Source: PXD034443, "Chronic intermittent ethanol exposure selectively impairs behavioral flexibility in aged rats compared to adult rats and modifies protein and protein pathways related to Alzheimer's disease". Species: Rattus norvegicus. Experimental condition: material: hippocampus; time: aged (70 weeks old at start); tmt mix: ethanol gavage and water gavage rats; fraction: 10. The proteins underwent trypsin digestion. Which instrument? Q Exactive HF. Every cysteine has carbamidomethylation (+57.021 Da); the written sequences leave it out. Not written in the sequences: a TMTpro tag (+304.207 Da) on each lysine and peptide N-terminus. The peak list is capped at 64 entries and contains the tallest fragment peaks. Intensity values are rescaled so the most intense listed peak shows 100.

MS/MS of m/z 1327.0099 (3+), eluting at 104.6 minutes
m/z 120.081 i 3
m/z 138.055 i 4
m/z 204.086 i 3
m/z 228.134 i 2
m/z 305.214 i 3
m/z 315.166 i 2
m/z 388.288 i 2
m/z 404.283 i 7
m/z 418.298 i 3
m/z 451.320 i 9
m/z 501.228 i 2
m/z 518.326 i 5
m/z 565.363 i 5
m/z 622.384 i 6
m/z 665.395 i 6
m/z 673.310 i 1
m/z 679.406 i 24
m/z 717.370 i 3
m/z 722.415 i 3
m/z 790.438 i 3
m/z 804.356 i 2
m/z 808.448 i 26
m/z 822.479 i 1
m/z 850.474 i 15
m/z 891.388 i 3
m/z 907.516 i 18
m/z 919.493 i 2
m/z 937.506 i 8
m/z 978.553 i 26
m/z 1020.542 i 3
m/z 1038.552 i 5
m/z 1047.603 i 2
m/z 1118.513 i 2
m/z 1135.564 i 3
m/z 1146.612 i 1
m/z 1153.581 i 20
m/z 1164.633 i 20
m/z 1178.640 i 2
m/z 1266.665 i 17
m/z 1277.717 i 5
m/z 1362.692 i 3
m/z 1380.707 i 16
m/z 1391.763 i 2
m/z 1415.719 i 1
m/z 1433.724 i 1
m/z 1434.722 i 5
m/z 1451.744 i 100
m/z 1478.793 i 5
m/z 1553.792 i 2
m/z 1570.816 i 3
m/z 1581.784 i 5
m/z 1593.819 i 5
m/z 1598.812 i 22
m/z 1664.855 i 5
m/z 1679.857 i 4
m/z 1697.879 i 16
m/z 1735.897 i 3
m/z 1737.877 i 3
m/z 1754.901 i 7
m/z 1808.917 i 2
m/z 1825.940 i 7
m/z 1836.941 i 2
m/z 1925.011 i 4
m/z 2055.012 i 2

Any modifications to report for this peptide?
The answer is no.

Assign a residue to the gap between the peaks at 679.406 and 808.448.
Observed 129.042, residue mass 129.043, matched to glutamate (E).

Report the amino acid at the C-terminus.
K, that is, lysine.

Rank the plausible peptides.
VNFGQSTDLNAFVGAVSMTAADSNLWAVEGGNK [confident]

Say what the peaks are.
imm(F) 120.081, int(LN) 228.134, tag ion 305.214, int(SNL) 315.166, b1 404.283, y1 451.320, b2 518.326, y2 565.363, y3 622.384, b3 665.395, y4 679.406, b4 722.415, y5-18 790.438, y5 808.448, a5 822.479, b5 850.474, y6 907.516, b6-18 919.493, b6 937.506, y7 978.553, b7-18 1020.542, b7 1038.552, b8-18 1135.564, y8-18 1146.612, b8 1153.581, y8 1164.633, b9 1266.665, y9 1277.717, b10-18 1362.692, b10 1380.707, y10 1391.763, b11-18 1433.724, b11-17 1434.722, b11 1451.744, y11 1478.793, a12 1570.816, b12-17 1581.784, y12 1593.819, b12 1598.812, y13 1664.855, b13-18 1679.857, b13 1697.879, y14 1735.897, b14-17 1737.877, b14 1754.901, b15-17 1808.917, b15 1825.940, y15 1836.941, b16 1925.011, y17 2055.012

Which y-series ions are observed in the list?
y1, y2, y3, y4, y5, y6, y7, y8, y9, y10, y11, y12, y13, y14, y15 and y17.

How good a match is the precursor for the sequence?
m/z (calc) = 1327.0099; error = 0.0 ppm.

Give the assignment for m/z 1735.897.
The ion at m/z 1735.897 is y14, corresponding to the last 14 residues (AADSNLWAVEGGNK), charge 1+.

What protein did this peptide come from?
Prenylcysteine oxidase 1 (Pcyox1, Q99ML5), residues 223 to 255.